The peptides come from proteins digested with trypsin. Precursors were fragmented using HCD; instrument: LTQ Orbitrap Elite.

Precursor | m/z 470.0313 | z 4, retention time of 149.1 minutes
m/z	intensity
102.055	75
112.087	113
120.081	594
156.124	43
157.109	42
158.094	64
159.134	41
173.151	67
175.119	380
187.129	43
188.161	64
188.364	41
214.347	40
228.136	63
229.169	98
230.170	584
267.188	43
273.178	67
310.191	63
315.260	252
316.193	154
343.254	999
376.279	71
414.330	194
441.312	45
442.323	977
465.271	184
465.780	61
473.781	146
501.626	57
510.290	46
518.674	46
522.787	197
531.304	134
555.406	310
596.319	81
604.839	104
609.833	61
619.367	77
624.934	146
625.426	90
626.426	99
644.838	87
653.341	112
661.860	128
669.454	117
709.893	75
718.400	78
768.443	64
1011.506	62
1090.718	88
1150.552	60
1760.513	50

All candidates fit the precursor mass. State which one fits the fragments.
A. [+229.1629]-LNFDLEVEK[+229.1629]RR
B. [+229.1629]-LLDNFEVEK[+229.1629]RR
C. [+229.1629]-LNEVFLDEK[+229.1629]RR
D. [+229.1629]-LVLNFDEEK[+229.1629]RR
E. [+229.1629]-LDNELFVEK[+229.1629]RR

Which one? D, [+229.1629]-LVLNFDEEK[+229.1629]RR.

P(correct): 99%
Matched peaks:
102.06,E immonium
112.09,R-NH3 immonium
120.08,F immonium
157.11,y1-H2O
158.09,y1-NH3
175.12,y1
228.14,LN internal
230.17,tag ion
273.18,y4+++
315.26,a1
316.19,y5+++
343.25,b1
414.33,a2
442.32,b2
465.27,y5-NH3++
465.78,prec-NH3++++
473.78,y5++
522.79,y6-NH3++
531.30,y6++
555.41,b3
596.32,y7-NH3++
604.84,y7++
653.34,y8-NH3++
661.86,y8++
669.45,b4
709.89,y9-NH3++
718.40,y9++